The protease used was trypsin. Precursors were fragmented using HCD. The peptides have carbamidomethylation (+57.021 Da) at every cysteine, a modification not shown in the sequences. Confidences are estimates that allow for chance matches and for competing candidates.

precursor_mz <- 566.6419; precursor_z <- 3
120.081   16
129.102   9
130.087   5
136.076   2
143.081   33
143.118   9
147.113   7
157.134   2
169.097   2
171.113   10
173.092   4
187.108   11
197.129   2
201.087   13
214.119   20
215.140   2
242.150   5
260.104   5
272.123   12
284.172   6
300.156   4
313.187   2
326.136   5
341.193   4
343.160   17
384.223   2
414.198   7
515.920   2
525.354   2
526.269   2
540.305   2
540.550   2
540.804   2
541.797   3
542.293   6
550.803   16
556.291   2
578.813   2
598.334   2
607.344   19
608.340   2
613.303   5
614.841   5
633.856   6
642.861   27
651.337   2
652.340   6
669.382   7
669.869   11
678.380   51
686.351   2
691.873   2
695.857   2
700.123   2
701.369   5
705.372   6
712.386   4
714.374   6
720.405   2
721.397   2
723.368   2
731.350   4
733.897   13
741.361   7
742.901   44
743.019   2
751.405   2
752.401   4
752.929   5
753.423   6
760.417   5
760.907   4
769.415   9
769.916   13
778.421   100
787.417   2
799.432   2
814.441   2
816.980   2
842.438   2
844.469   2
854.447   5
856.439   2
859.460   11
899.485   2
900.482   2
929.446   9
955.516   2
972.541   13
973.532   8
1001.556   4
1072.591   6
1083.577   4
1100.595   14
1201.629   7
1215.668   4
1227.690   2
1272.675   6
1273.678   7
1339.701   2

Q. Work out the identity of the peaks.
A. [(778.421, "y14²⁺"), (678.380, "y12²⁺"), (742.901, "y13²⁺"), (143.081, "b1"), (642.861, "y11²⁺"), (214.119, "b2"), (607.344, "y10²⁺"), (343.160, "b3"), (120.081, "imm F"), (550.803, "y9²⁺"), (1100.595, "y9"), (201.087, "internal AE"), (769.916, "y14-H2O²⁺ 13C"), (733.897, "y13-H2O²⁺"), (972.541, "y8"), (272.123, "internal AEA"), (669.869, "y12-NH3²⁺"), (859.460, "y7"), (769.415, "y14-H2O²⁺"), (129.102, "y1-H2O"), (147.113, "y1"), (669.382, "y12-H2O²⁺"), (414.198, "b4"), (633.856, "y11-H2O²⁺"), (284.172, "y2"), (542.293, "y9-NH3²⁺"), (242.150, "internal IQ"), (130.087, "y1-NH3"), (712.386, "y6"), (1083.577, "y9-NH3"), (173.092, "internal AE-CO"), (341.193, "y3"), (541.797, "y9-H2O²⁺"), (384.223, "internal AAIQ"), (955.516, "y8-NH3"), (313.187, "internal AIQ"), (1339.701, "b12-H2O"), (598.334, "y10-H2O²⁺")]

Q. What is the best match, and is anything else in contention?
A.
1. (+43.01)-VAEAAIQIFRNTGHK | 99%

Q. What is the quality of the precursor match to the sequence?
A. With a calculated m/z of 566.6409, the error comes to +1.7 ppm.

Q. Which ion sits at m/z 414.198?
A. For m/z 414.198, the assignment is b4: the first 4 residues (VAEA), charge 1+.

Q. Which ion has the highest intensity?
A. At m/z 778.421 the ion is y14²⁺, which denotes the last 14 residues (AEAAIQIFRNTGHK), charge 2+.

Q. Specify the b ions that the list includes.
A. b1, b2, b3 and b4.